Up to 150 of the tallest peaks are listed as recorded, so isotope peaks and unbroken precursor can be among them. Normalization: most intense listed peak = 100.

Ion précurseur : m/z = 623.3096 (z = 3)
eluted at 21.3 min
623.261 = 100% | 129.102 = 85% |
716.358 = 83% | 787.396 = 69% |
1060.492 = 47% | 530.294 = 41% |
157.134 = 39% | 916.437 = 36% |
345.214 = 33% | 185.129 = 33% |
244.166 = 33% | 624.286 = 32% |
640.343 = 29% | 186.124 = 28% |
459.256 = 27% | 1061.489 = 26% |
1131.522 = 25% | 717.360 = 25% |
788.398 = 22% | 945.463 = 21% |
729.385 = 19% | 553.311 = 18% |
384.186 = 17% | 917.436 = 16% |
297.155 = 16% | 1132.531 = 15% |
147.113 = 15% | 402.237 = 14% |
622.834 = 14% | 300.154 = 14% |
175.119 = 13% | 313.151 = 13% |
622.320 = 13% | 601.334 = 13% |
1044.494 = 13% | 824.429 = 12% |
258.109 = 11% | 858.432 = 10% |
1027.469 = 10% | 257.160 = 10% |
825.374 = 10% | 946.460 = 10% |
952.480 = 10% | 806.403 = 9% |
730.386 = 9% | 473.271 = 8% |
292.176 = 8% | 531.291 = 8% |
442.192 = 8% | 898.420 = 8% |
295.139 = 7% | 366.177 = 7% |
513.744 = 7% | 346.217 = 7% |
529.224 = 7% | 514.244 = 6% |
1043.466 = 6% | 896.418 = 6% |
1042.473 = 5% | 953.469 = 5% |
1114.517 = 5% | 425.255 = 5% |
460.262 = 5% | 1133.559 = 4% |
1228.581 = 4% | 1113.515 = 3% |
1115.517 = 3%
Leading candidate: AGKPAQSPSQEAGEAGGPTK
Reliability: 99%
Molecular formula: C77H126N24O30
Precursor mass error: -0.1 ppm
Matched intensity: 58%
Bond coverage: 14 of 19
From protein: Tyrosine-protein kinase ABL1 (Abl1, P00520)
Location: 903-922
Residues the ladder does not order: A1-K3, P4-A5, G13-E14, P18-T19
Fragment annotation:
m/z 129.102: y_1-18
m/z 147.113: y_1
m/z 186.124: GK internal
m/z 257.160: b_3
m/z 258.109: QE internal
m/z 295.139: QSP-18 internal
m/z 297.155: PAQ internal
m/z 313.151: QSP internal
m/z 345.214: y_3
m/z 346.217: y_3+i
m/z 384.186: PAQS internal
m/z 402.237: y_4
m/z 425.255: b_5
m/z 442.192: PSQE internal
m/z 459.256: y_5
m/z 460.262: y_5+i
m/z 513.744: y_11-18(2+)
m/z 514.244: y_11-18(2+)+i
m/z 530.294: y_6
m/z 553.311: b_6
m/z 640.343: b_7
m/z 716.358: y_8
m/z 717.360: y_8+i
m/z 787.396: y_9
m/z 788.398: y_9+i
m/z 824.429: b_9
m/z 898.420: y_10-18
m/z 916.437: y_10
m/z 917.436: y_10+i
m/z 952.480: b_10
m/z 1027.469: y_11-17
m/z 1044.494: y_11
m/z 1113.515: y_12-18
m/z 1131.522: y_12
m/z 1132.531: y_12+i
m/z 1228.581: y_13
Likely co-fragmented peptide: LADSEQQQTPK [z=2] - b_2 185.129, y_2 244.166, b_3 300.154, y_4 473.271, y_5 601.334, y_6 729.385, y_7 858.432, y_8 945.463, y_9 1060.492

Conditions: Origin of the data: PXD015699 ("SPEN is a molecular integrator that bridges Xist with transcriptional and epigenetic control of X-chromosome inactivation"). Source species: Mus musculus. The peptides result from digestion with trypsin. Spectra from Q Exactive HF-X, fragmentation method HCD.